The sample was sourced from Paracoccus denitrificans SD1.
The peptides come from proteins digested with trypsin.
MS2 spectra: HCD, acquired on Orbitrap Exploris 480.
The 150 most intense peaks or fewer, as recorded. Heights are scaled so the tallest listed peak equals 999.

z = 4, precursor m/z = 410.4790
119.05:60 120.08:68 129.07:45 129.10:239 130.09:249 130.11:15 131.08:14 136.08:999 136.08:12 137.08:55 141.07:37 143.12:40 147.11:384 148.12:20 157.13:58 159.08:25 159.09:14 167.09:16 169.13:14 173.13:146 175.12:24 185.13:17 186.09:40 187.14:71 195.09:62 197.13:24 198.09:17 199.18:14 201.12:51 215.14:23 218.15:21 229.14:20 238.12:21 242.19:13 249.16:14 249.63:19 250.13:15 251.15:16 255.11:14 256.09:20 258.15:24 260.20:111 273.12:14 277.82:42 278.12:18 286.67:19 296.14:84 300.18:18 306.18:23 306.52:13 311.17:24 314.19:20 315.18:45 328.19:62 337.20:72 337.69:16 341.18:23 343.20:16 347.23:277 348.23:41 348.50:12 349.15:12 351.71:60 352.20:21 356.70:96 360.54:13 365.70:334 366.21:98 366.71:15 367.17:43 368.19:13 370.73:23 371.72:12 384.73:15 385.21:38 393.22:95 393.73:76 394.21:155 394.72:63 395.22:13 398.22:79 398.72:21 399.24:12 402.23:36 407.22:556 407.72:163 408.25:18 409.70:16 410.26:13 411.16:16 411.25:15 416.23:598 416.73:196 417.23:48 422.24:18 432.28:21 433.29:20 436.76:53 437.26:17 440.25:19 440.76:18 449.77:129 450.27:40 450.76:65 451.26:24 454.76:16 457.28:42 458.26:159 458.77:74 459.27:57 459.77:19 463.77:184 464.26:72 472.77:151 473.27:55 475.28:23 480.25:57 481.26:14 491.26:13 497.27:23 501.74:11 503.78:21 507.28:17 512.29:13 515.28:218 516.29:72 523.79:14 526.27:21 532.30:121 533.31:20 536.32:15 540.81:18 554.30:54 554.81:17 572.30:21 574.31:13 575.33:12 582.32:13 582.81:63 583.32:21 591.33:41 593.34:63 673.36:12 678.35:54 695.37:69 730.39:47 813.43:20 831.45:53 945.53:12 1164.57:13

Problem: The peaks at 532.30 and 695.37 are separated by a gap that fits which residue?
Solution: The difference is 163.07, which corresponds to tyrosine (Y), residue mass 163.06.

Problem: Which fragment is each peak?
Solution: 147.11 = y1 | 260.20 = y2 | 347.23 = y3 | 475.28 = y4 | 532.30 = y5 | 695.37 = y6 | 523.79 = y9 2+ | 159.08 = b2 | 296.14 = b3 | 367.17 = b4 | 480.25 = b5 | 593.34 = b6 | 730.39 = b7 | 365.70 = b7 2+ | 831.45 = b8 | 416.23 = b8 2+ | 277.82 = b8 3+ | 472.77 = b9 2+ | 554.30 = b10 2+ | 582.81 = b11 2+ | 129.10 = y1-H2O | 130.09 = y1-NH3 | 242.19 = y2-H2O | 457.28 = y4-H2O | 458.26 = y4-NH3 | 229.14 = y4-H2O 2+ | 515.28 = y5-NH3 | 258.15 = y5-NH3 2+ | 678.35 = y6-NH3 | 141.07 = b2-H2O | 278.12 = b3-H2O | 575.33 = b6-H2O | 356.70 = b7-H2O 2+ | 813.43 = b8-H2O | 407.22 = b8-H2O 2+ | 463.77 = b9-H2O 2+ | 131.08 = a2 | 157.13 = int AI-CO | 167.09 = int GH-CO | 173.13 = int SL-CO | 185.13 = int AI | 186.09 = int GQ | 187.14 = int TL-CO | 195.09 = int GH | 197.13 = int TL-H2O | 201.12 = int SL | 215.14 = int TL | 251.15 = int LH | 255.11 = int GQS-H2O | 273.12 = int GQS | 349.15 = int YGQ | 136.08 = immonium Y | 130.11 = y1-H2O iso1 | 137.08 = immonium Y iso1 | 148.12 = y1 iso1 | 348.23 = y3 iso1 | 366.21 = b7 2+ iso1 | 366.71 = b7 2+ iso2 | 407.72 = b8-H2O 2+ iso1 | 416.73 = b8 2+ iso1 | 417.23 = b8 2+ iso2 | 464.26 = b9-H2O 2+ iso1 | 473.27 = b9 2+ iso1 | 481.26 = b5 iso1 | 516.29 = y5-NH3 iso1 | 533.31 = y5 iso1 | 554.81 = b10 2+ iso1 | 583.32 = b11 2+ iso1

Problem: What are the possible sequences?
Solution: TGHAILHTLYGQSLK, very strong

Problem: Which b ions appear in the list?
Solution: b2, b3, b4, b5, b6, b7, b8, b9, b10 and b11.

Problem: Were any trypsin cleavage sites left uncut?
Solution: The peptide contains none.

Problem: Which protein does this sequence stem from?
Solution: Succinate dehydrogenase flavoprotein subunit (sdhA, Q59661), residues 145 to 159 (other genes whose proteins hold it: 1).

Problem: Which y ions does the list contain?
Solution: y1, y2, y3, y4, y5, y6 and y9.